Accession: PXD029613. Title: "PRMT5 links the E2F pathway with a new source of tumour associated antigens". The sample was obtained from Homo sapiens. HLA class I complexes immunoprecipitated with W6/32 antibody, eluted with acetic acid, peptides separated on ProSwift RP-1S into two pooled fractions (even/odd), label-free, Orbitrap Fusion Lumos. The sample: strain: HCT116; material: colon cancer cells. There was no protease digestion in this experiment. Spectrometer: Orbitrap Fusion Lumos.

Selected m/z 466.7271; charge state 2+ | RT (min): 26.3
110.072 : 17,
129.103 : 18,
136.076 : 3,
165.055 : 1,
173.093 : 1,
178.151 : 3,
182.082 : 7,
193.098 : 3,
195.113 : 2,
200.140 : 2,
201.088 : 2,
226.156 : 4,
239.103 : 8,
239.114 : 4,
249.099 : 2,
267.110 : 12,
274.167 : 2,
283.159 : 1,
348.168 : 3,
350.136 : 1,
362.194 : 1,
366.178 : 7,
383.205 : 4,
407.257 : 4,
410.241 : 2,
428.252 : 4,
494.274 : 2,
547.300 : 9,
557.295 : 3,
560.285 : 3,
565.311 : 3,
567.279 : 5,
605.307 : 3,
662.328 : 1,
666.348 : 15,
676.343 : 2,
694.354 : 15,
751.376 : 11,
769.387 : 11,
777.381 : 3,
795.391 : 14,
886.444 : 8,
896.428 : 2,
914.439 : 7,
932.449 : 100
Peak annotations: 182.082 -> y1; 239.103 -> y2; 567.279 -> y5; 666.348 -> y6; 795.391 -> y7; 267.110 -> b2; 366.178 -> b3; 494.274 -> b4; 565.311 -> b5; 283.159 -> b5^2; 694.354 -> b6; 751.376 -> b7; 350.136 -> y3-H2O; 777.381 -> y7-H2O; 249.099 -> b2-H2O; 348.168 -> b3-H2O; 547.300 -> b5-H2O; 676.343 -> b6-H2O; 239.114 -> a2; 932.449 -> parent; 173.093 -> int AE-CO; 200.140 -> int KA; 201.088 -> int AE; 428.252 -> int EVKA; 110.072 -> imm. H; 136.076 -> imm. Y
Ranked matches:
- HEVKAEGY | 99%
Formula: C41H61N11O14
Calculated monoisotopic mass: 931.4399 Da
Precursor error: -0.3 ppm
Matched intensity: 76%
Protein match: Serine/threonine-protein phosphatase 5 (PPP5C, P53041)
Organism: Homo sapiens
Neutral mass: 931.440 Da